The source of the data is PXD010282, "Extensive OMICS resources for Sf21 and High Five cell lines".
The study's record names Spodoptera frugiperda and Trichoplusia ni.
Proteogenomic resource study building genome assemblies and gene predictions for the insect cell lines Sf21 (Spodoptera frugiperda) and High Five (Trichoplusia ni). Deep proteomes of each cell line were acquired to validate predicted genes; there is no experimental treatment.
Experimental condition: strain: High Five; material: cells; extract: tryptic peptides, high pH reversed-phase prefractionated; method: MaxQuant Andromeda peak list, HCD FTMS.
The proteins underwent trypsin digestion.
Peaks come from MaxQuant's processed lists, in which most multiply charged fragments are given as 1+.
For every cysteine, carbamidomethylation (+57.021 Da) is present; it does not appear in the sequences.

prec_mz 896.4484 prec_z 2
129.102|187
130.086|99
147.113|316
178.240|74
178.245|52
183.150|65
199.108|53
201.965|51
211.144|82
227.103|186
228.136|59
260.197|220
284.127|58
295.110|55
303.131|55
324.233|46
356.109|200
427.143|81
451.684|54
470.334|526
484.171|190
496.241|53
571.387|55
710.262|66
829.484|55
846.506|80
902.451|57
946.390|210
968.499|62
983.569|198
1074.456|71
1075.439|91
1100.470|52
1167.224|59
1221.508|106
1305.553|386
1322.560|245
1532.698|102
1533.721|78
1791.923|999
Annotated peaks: 129.102 [y1-H2O] | 130.086 [y1-NH3] | 147.113 [y1] | 183.150 [int(PL-CO)] | 199.108 [int(TP)] | 211.144 [int(PL)] | 227.103 [int(PE)] | 260.197 [y2] | 284.127 [int(GPE)] | 356.109 [b3] | 427.143 [b4] | 470.334 [y4] | 484.171 [b5] | 571.387 [y5] | 710.262 [b7] | 829.484 [y7-NH3] | 846.506 [y7] | 946.390 [b9] | 983.569 [y8] | 1074.456 [b10] | 1221.508 [b11] | 1305.553 [b12-NH3] | 1322.560 [b12] | 1532.698 [b14]
Assignment: [Gln->pyro-Glu]-QEDAGPEVHQFTPLIK, probability 99%
Molecular formula: C81H122N20O26 | Monoisotopic mass: 1790.8839 Da | Precursor error: -0.9 ppm | Share of listed intensity explained: 67% | Cleavages seen: 11 of 15 | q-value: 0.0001